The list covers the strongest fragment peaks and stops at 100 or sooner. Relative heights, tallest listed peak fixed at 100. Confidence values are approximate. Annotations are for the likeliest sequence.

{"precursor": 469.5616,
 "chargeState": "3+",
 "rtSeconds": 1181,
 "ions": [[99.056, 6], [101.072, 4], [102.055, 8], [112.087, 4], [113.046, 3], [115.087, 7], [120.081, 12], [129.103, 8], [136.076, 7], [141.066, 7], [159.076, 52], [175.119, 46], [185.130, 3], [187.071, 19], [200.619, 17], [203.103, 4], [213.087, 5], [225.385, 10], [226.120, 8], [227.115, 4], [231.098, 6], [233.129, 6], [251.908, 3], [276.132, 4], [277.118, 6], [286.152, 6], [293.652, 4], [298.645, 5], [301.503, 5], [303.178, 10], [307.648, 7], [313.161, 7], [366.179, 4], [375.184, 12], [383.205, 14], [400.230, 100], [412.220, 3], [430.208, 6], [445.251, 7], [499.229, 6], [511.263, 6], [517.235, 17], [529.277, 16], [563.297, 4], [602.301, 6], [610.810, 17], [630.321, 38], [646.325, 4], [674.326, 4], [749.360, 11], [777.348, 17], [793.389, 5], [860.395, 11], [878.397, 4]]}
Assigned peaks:
- 175.12: y1
- 303.18: y2
- 400.23: y3
- 200.62: y3++
- 529.28: y4
- 630.32: y5
- 793.39: y6
- 610.81: y10++
- 646.33: y11++
- 187.07: b2
- 430.21: b4
- 517.24: b5
- 307.65: b6++
- 777.35: b7
- 878.40: b8
- 286.15: y2-NH3
- 383.21: y3-NH3
- 511.26: y4-H2O
- 602.30: y10-NH3++
- 499.23: b5-H2O
- 298.65: b6-H2O++
- 860.40: b8-H2O
- 159.08: a2
- 749.36: a7
- 203.10: internal TE-CO
- 213.09: internal TE-H2O
- 226.12: internal PQ
- 231.10: internal TE
- 101.07: Imm-Q
- 102.06: Imm-E
- 112.09: Imm-R-NH3
- 136.08: Imm-Y
Suggested sequence: DASRSPYTEPQR
Match confidence: almost certain
Elemental formula: C58H91N19O22
Monoisotopic mass: 1405.6586 Da
Explained intensity: 79%

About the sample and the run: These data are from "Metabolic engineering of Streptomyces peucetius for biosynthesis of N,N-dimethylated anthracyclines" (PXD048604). The sample was obtained from Streptomyces peucetius subsp. caesius. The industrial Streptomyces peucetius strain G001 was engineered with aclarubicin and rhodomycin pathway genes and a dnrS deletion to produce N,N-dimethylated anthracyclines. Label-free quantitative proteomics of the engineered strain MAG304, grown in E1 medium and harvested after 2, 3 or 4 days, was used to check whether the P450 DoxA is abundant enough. The digesting enzyme was trypsin. MS instrument: Q Exactive HF | fragmentation: HCD.